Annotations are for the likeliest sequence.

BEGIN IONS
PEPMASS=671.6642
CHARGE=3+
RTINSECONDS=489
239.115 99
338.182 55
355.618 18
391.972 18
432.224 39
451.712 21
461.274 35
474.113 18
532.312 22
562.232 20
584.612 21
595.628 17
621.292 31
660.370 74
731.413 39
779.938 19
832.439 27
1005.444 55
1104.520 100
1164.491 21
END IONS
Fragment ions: {"y4+": 461.274, "y5+": 532.312, "y7+": 660.370, "y8+": 731.413, "b10-H2O++": 451.712}
Leading candidate: KEGTGSTATSSSSTAGAAGK[+72.0211]GK
Confidence: 0.35
Alternatives: other (0.65)
Precursor neutral mass: 2011.971 Da

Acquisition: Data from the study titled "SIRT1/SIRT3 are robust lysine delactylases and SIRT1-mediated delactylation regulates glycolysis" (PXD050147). The analysed material came from Homo sapiens. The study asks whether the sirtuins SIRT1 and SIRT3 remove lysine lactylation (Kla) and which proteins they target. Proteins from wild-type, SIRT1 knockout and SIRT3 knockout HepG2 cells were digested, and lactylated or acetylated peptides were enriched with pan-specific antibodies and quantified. Sample details: strain: HepG2; material: cells; health: hepatoblastoma; genotype: SIRT1 knockout; extract: lysine lactylation peptide enrichment (pan anti-Kla). Peptides were produced with trypsin as the protease. MS/MS on Q Exactive HF, fragmentation by HCD.